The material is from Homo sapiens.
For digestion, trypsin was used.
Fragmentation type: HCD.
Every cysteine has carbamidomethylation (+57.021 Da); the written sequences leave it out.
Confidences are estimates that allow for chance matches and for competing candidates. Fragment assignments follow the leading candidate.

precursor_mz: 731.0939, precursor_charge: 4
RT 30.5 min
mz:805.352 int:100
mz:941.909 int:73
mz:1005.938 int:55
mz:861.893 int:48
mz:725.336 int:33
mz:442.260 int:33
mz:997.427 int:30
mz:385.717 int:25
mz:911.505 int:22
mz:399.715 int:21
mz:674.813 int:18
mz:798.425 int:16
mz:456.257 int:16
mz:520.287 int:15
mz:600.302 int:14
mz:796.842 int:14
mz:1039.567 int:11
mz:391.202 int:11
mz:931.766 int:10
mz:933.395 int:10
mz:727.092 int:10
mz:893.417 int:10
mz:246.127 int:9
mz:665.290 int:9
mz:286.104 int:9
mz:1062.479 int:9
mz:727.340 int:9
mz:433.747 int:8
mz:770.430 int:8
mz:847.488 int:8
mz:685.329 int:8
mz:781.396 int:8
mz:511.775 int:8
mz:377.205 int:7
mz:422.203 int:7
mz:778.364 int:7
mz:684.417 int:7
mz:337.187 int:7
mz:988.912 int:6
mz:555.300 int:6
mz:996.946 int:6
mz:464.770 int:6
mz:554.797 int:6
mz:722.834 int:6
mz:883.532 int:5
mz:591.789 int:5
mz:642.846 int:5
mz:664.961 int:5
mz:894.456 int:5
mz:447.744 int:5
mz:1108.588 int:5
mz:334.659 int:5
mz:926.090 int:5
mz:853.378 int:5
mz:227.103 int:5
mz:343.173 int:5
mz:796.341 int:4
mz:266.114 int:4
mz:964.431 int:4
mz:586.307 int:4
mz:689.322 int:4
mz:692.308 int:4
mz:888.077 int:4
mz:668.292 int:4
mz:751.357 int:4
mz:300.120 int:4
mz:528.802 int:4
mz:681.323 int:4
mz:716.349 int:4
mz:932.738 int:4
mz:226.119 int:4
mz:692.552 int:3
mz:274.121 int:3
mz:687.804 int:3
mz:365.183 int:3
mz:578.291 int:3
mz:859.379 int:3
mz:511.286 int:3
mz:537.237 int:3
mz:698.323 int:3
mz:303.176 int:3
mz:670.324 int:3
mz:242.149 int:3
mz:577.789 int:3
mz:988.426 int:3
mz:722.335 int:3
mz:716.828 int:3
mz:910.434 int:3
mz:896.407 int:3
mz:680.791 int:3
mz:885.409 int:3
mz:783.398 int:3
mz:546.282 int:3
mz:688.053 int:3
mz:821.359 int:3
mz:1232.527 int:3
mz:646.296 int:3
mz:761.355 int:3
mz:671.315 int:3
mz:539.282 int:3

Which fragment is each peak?
y5: 778.364
y7: 964.431
y10^2+: 646.296
y11^2+: 674.813
y12^2+: 725.336
y13^2+: 805.352
y13^3+: 537.237
y14^2+: 861.893
y15^2+: 941.909
y16^2+: 1005.938
y17^2+: 1062.479
y22^3+: 893.417
y23^3+: 931.766
b6^2+: 343.173
b7: 798.425
b7^2+: 399.715
b8: 911.505
b8^2+: 456.257
b9: 1039.567
b9^2+: 520.287
b10^2+: 600.302
y12-NH3^2+: 716.828
y13-H2O^2+: 796.341
y13-NH3^2+: 796.842
y14-NH3^2+: 853.378
y15-NH3^2+: 933.395
y16-NH3^2+: 997.427
b2-H2O: 226.119
b2-NH3: 227.103
b6-NH3^2+: 334.659
b7-NH3: 781.396
b7-NH3^2+: 391.202
b8-NH3^2+: 447.744
b9-H2O^2+: 511.286
b9-NH3^2+: 511.775
b10-NH3^2+: 591.789
a7: 770.430
internal LQ: 242.149
internal CI-CO: 246.127
internal CI: 274.121

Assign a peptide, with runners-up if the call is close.
KDNRGNLLQCICTGNGRGEWKCER, 99%

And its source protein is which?
Fibronectin (FN1, P02751), residues 249 to 272.